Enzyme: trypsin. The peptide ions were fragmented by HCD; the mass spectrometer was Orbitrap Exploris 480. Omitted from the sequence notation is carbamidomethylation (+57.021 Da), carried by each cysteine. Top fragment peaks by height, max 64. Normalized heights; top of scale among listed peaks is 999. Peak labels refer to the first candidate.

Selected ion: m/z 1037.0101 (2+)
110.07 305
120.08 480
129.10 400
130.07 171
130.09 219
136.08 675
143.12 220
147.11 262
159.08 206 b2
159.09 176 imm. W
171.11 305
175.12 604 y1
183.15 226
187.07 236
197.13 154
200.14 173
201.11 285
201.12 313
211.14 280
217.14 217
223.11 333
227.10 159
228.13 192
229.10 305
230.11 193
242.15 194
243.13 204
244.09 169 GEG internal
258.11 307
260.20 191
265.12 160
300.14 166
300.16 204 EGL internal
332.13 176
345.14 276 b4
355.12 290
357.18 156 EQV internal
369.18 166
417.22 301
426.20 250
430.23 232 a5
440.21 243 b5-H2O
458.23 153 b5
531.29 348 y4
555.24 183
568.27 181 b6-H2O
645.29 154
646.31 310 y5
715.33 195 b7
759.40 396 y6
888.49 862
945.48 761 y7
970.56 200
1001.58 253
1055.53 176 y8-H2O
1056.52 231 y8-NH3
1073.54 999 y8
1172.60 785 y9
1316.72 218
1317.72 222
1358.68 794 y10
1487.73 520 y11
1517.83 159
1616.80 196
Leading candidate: TGEGLQEWVQWLDEQVR
Reliability: confident, 99%
Formula: C92H137N25O30
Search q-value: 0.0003
Measured neutral mass: 2072.006 Da
Order not shown by the fragments: T1-G2, E3-G4, E14-V16